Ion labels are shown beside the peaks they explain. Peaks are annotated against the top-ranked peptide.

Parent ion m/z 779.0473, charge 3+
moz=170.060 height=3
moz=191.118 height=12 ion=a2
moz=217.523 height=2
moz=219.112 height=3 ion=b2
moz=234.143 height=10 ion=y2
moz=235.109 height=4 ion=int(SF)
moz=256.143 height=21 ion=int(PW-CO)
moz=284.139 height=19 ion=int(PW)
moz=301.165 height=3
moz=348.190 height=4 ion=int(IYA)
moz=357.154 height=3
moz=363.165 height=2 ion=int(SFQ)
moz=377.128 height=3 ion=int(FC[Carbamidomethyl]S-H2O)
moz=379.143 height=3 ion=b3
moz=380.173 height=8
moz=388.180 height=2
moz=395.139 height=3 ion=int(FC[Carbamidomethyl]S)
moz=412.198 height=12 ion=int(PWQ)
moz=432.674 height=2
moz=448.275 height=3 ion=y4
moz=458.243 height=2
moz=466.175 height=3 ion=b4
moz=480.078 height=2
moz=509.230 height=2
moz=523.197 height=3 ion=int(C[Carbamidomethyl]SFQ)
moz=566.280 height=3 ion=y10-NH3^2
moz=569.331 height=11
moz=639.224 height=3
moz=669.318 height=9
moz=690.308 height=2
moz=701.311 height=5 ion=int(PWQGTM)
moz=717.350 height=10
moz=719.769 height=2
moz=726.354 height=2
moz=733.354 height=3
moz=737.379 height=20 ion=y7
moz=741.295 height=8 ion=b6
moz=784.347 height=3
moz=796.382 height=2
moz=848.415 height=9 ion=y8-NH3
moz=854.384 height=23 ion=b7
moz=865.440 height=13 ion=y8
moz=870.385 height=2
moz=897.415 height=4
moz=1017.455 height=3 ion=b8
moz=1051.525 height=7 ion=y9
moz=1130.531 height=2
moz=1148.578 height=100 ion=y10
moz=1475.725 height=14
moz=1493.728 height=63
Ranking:
- AFC[Carbamidomethyl]SFQIYAVPWQGTMTLSK [high, 99%]
PTMs: carbamidomethylation on C3
Molecular formula: C108H159N25O29S2
Precursor mass error: +1.0 ppm
Intensity explained: 65%
Protein match: Cystatin-C (CST3, P01034)
Position in protein: 121-140
Species: Homo sapiens

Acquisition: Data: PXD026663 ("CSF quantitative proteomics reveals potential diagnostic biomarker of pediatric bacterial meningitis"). The sample analysed here came from Homo sapiens. Proteolytic enzyme: trypsin. Measurements were performed with Q Exactive as the instrument. Peaks come from MaxQuant's processed lists, in which most multiply charged fragments are given as 1+.